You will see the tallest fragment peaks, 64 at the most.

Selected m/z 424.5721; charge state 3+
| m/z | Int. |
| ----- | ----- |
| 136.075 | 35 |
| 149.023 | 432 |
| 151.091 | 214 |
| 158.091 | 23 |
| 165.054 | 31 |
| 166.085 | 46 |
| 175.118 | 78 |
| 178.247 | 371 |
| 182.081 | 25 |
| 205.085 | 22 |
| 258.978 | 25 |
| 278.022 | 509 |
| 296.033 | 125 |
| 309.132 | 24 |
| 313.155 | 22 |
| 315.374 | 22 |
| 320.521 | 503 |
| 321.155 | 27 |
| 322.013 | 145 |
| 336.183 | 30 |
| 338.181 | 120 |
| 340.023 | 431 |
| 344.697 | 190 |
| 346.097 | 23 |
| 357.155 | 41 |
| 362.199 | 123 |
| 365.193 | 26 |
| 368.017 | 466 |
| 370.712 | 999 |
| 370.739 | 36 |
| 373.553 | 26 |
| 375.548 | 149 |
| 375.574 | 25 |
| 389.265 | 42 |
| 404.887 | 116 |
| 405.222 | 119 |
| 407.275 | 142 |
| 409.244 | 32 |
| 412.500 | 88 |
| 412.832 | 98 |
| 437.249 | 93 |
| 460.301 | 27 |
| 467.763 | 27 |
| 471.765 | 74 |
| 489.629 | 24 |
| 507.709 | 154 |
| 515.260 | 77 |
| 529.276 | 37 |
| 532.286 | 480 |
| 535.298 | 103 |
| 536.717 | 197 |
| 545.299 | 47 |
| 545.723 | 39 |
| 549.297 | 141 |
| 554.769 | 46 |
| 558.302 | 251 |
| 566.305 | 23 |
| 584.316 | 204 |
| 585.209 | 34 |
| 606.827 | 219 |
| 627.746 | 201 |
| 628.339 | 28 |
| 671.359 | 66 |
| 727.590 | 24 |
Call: RFLDRFVYR
How sure: 99%
Not ruled out: -
PTMs: none; Chemical formula: C60H90N18O13; Monoisotopic mass: 1270.6935 Da; Error: +0.8 ppm; Share of listed intensity explained: 35%; Backbone bonds with an ion: 6 of 8; Source protein: CCAAT/enhancer-binding protein zeta (CEBPZ, Q03701); Species: Homo sapiens; Neutral mass: 1270.694 Da; Order not shown by the fragments: F2-D4
Peaks accounted for: y1 +R 175.118, y2 +Y 338.181, y3 +V 437.249, y4 +F 584.316, y5^2 +R 370.712, y8^2 +FLD 558.302, b4 532.286, b5^2 +R 344.697, b7^2 +FV 467.763, b8^2 +Y 549.297, y1-NH3 158.091, y2-NH3 321.155, y4-H2O 566.305, y5-NH3^2 362.199, b4-NH3 515.260, b5-NH3 671.359, b5-NH3^2 336.183, a3 389.265, immonium Y 136.075

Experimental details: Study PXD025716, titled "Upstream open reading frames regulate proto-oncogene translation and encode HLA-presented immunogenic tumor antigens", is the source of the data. The biological material was derived from Homo sapiens. Experimental condition: material: CD34-enriched hematopoietic progenitor cells from mobilized blood; clinical group: benign (no hematological malignancy); extract: HLA class I peptides (W6/32 immunoaffinity); method: nano-LC-MS/MS, Orbitrap Fusion Lumos, CID, positive. No protease step here; the peptides were measured undigested. Spectra were acquired by CID fragmentation.